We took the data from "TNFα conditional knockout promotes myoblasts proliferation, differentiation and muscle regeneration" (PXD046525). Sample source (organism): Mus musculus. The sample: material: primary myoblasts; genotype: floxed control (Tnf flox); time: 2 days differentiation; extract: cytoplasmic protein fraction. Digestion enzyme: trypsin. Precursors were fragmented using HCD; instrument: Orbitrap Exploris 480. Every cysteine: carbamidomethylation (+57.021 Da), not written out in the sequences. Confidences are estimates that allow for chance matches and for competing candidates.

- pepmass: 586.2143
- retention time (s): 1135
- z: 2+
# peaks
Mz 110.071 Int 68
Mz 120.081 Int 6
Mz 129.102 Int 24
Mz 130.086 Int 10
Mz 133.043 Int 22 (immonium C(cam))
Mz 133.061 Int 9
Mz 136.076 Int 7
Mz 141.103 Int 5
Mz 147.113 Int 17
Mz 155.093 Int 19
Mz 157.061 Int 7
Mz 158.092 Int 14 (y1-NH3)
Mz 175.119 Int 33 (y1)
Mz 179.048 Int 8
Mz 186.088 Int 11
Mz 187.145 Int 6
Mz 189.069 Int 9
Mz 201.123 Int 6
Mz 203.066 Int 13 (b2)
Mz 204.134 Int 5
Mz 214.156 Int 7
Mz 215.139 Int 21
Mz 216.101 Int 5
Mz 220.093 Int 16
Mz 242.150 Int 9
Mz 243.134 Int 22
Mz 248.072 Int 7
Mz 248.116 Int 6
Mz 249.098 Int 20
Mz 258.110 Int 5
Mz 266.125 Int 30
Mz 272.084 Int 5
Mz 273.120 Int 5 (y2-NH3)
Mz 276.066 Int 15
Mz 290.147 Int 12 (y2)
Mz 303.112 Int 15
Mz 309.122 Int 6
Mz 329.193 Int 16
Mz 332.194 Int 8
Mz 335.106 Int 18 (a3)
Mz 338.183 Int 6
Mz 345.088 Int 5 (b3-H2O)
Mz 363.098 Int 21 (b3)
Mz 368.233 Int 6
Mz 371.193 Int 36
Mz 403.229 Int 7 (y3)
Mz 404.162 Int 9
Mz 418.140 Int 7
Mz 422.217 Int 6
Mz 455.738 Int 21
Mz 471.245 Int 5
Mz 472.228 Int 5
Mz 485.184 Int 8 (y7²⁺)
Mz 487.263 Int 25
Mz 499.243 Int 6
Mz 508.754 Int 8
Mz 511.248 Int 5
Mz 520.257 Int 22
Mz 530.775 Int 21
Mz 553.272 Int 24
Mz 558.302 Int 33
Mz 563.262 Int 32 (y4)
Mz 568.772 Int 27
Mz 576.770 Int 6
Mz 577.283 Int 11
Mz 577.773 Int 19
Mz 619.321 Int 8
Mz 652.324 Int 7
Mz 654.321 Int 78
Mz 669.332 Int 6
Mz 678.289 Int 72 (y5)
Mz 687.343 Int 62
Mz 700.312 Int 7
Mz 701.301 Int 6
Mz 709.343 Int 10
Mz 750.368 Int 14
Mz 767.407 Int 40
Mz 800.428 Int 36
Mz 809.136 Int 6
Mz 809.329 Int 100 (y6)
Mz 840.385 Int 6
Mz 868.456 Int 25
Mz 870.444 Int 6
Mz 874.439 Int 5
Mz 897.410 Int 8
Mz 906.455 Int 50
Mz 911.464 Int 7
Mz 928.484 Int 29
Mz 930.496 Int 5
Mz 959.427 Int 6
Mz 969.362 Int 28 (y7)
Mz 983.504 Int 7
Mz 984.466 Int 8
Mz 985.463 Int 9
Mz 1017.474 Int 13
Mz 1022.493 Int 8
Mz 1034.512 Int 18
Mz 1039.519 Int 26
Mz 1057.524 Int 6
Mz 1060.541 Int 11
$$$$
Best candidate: SN[+0.9840]CMDCLDR (confidence 0.98)
Mods: deamidation on N2
Precursor error: +3.1 ppm
Matched intensity: 23%
Cleavages seen: 7 of 8
From protein: Phosphatidylinositol-3-phosphatase SAC1 (Sacm1l, Q9EP69)
Location: 387-395
Neutral mass: 1170.414 Da
Order taken from the database: S1-N2